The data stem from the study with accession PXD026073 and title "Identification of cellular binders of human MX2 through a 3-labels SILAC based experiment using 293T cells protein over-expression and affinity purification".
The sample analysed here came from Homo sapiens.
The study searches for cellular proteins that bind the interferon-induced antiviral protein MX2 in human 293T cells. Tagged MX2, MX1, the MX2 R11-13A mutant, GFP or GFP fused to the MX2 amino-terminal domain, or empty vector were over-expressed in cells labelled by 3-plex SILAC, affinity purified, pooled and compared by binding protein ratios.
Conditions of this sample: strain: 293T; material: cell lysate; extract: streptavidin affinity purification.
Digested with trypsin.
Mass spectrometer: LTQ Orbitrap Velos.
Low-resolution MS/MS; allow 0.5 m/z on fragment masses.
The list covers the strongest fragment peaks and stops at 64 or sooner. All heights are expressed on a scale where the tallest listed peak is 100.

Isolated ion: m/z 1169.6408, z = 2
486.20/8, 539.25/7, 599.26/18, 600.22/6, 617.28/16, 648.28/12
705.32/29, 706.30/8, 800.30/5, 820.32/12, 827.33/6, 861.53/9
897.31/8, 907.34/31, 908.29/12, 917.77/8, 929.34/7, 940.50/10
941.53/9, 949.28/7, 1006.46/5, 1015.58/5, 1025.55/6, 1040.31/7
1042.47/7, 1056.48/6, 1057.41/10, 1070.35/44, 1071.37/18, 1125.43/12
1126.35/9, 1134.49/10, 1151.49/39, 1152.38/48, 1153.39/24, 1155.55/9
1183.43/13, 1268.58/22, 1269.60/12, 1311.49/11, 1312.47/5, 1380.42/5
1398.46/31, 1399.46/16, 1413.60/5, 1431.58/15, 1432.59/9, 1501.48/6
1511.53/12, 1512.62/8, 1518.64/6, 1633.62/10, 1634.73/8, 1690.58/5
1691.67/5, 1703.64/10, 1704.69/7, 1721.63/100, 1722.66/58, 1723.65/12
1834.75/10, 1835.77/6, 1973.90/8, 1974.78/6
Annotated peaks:
y(6)	648.28
y(7) +G	705.32
y(8) +D	820.32
y(9) +S	907.34
y(10) +Y	1070.35
y(11) +I	1183.43
y(12) +Q	1311.49
y(13) +S	1398.46
y(14) +L	1511.53
y(16) +PI	1721.63
y(16)^2	861.53
y(17) +L	1834.75
y(17)^2	917.77
b(6)	617.28
b(8) +PI	827.33
b(9) +L	940.50
b(11) +SQ	1155.55
b(12) +I	1268.58
b(13) +Y	1431.58
b(14) +S	1518.64
b(15) +D	1633.62
b(16) +G	1690.58
b(19) +PGE	1973.90
y(13)-18	1380.42
y(16)-18	1703.64
b(5)-18	486.20
b(6)-18	599.26
b(13)-18	1413.60
b(14)-17	1501.48
b(6)-18 isotope	600.22
y(7) isotope	706.30
y(9) isotope	908.29
y(10) isotope	1071.37
b(12) isotope	1269.60
y(12) isotope	1312.47
y(13) isotope	1399.46
b(13) isotope	1432.59
y(14) isotope	1512.62
b(15) isotope	1634.73
b(16) isotope	1691.67
y(16) isotope	1722.66
y(17) isotope	1835.77
b(19) isotope	1974.78
Leading candidate: TAAFLLPILSQIYSDGPGEALR(+6.02), 99%
Calculated monoisotopic mass: 2337.2676 Da | Mass error: -0.2 ppm | Backbone bonds with an ion: 12 of 21 | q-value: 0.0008 | Source protein: ATP-dependent RNA helicase DDX3X (DDX3X, O00571) | Residues: 231-252 | Species: Homo sapiens | Observed mass: 2337.267 Da | Order not fixed by the main ion series: T1-L5, P7-I8, P17-E19, A20-R22